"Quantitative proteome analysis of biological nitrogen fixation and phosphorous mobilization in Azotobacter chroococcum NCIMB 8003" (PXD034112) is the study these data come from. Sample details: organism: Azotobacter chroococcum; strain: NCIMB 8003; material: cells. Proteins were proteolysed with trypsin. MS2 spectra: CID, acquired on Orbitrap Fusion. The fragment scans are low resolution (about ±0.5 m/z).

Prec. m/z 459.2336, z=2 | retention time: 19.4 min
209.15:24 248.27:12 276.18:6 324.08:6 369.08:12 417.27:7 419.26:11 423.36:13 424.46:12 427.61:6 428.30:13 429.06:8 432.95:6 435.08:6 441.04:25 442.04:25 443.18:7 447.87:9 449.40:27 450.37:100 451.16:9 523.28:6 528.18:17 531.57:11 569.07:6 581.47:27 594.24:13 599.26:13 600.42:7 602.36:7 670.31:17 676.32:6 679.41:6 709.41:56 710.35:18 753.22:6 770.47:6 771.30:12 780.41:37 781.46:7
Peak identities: 248.27 [y2 +TK], 523.28 [y5 +GFA], 594.24 [y6 +A], 709.41 [y7 +D], 780.41 [y8 +A], 209.15 [b2 +HA], 324.08 [b3 +D], 599.26 [b6 +AGF], 670.31 [b7 +A], 771.30 [b8 +T], 450.37 [prec-H2O^2], 710.35 [y7 13C], 781.46 [y8 13C]
Candidates:
1. HADAGFATK	0.99
Modifications: none
Elemental formula: C40H60N12O13
Theoretical neutral mass: 916.4403 Da
Precursor mass error: +13.5 ppm
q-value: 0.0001
Stretches of unproven order: G5-F6